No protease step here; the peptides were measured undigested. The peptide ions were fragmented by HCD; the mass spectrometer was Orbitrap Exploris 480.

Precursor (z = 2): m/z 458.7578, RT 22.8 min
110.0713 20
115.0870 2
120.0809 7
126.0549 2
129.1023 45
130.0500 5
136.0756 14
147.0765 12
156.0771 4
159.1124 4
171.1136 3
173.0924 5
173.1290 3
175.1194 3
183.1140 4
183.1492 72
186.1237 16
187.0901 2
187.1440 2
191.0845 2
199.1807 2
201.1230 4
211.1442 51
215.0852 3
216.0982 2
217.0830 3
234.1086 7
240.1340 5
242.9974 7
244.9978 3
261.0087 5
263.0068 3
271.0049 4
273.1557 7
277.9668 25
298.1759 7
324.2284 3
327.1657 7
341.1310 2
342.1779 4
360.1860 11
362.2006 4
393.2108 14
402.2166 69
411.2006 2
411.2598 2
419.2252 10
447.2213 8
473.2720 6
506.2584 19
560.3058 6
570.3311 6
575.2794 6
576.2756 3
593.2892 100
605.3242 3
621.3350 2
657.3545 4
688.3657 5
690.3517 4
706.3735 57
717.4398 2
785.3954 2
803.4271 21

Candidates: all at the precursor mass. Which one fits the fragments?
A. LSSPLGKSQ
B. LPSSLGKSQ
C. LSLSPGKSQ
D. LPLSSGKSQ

D, peptide LPLSSGKSQ.

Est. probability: 99%
Fragment ions:
130.0500,y1-NH3
147.0765,y1
173.1290,internal-LS-CO
183.1140,internal-LS-H2O
183.1492,a2
186.1237,internal-GK
201.1230,internal-LS
211.1442,b2
216.0982,y2-H2O
217.0830,y2-NH3
234.1086,y2
273.1557,internal-SGK
298.1759,internal-PLS
324.2284,b3
360.1860,internal-SSGK
362.2006,y3
393.2108,y8-H2O(2+)
402.2166,y8(2+)
411.2598,b4
419.2252,y4
506.2584,y5
575.2794,y6-H2O
593.2892,y6
688.3657,y7-H2O
706.3735,y7
803.4271,y8